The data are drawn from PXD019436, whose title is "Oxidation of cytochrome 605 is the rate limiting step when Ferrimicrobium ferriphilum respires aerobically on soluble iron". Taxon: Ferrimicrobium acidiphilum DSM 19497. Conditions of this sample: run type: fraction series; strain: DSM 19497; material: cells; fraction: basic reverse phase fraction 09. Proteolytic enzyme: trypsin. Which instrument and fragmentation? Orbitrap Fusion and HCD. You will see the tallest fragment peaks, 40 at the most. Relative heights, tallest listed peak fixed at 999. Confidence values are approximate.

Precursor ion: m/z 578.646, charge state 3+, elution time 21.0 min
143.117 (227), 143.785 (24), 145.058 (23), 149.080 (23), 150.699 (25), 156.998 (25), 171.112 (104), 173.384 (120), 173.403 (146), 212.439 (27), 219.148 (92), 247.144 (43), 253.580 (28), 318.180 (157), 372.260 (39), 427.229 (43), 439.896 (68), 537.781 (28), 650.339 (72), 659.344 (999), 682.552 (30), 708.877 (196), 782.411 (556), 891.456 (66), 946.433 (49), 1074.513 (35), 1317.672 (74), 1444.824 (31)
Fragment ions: 143.117 [a(2)] | 171.112 [b(2)] | 219.148 [internal-VF-CO] | 247.144 [internal-VF] | 318.180 [b(3)] | 372.260 [y(3)] | 427.229 [internal-PNSK] | 650.339 [y(12)-H2O++] | 659.344 [y(12)++] | 708.877 [y(13)++] | 782.411 [y(14)++] | 891.456 [y(8)] | 1317.672 [y(12)]
Proposed peptide: AVFVPNSKYSGPDKPK
Certainty: 90%
Molecular formula: C80H124N20O23
Share of listed intensity explained: 80%
Species: Ferrimicrobium acidiphilum
Neutral mass: 1732.916 Da
Residues the ladder does not order: A1-V2, P5-K8, Y9-D13, K14-K16